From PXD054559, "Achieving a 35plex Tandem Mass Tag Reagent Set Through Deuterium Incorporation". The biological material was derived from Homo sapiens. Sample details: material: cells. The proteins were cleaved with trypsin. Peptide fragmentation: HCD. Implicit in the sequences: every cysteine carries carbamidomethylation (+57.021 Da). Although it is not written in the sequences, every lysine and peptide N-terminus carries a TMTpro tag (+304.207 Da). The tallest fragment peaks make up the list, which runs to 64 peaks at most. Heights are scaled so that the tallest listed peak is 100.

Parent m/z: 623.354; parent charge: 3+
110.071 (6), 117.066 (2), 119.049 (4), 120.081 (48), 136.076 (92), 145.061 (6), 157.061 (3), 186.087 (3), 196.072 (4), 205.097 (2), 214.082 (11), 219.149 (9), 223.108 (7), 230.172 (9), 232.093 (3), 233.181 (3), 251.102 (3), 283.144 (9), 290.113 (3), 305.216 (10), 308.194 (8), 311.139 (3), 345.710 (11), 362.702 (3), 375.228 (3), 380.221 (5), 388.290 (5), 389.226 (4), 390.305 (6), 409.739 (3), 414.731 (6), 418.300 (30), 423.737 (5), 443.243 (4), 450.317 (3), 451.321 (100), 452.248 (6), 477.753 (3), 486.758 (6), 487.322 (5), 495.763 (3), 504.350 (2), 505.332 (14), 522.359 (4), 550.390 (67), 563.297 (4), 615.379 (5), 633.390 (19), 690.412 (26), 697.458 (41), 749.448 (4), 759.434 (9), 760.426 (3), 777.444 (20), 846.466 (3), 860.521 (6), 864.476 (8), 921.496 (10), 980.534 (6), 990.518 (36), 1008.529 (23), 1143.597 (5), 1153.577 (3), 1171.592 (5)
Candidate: ISQGSSGSYFVK (confidence 99%)
Modified residues: only the fixed ones
Chemical formula: C72[13C]14H136N16[15N]4O25
Share of listed intensity explained: 83%
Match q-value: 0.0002
Protein match: Phosphatidylinositol 4-kinase type 2-beta (PI4K2B, Q8TCG2)
Location: 126-137
Protein's organism: Homo sapiens
Measured neutral mass: 1867.040 Da
Peak identities:
110.071 6 n/a
117.066 2 internal GS-CO
119.049 4 n/a
120.081 48 imm. F
136.076 92 imm. Y
145.061 6 internal GS
157.061 3 n/a
186.087 3 internal QG
196.072 4 n/a
205.097 2 n/a
214.082 11 internal GSS-H2O
219.149 9 n/a
223.108 7 internal SY-CO
230.172 9 n/a
232.093 3 internal GSS
233.181 3 n/a
251.102 3 internal SY
283.144 9 internal YF-CO
290.113 3 n/a
305.216 10 cleaved tag
308.194 8 n/a
311.139 3 internal YF
345.710 11 n/a
362.702 3 n/a
375.228 3 n/a
380.221 5 n/a
388.290 5 n/a
389.226 4 n/a
390.305 6 a1+
409.739 3 n/a
414.731 6 n/a
418.300 30 b1+
423.737 5 n/a
443.243 4 n/a
450.317 3 n/a
451.321 100 y1+
452.248 6 n/a
477.753 3 n/a
486.758 6 n/a
487.322 5 b2-H2O+
495.763 3 n/a
504.350 2 n/a
505.332 14 b2+
522.359 4 n/a
550.390 67 y2+
563.297 4 n/a
615.379 5 b3-H2O+
633.390 19 b3+
690.412 26 b4+
697.458 41 y3+
749.448 4 a5+
759.434 9 b5-H2O+
760.426 3 n/a
777.444 20 b5+
846.466 3 b6-H2O+
860.521 6 y4+
864.476 8 b6+
921.496 10 b7+
980.534 6 a8+
990.518 36 b8-H2O+
1008.529 23 b8+
1143.597 5 a9+
1153.577 3 b9-H2O+
1171.592 5 b9+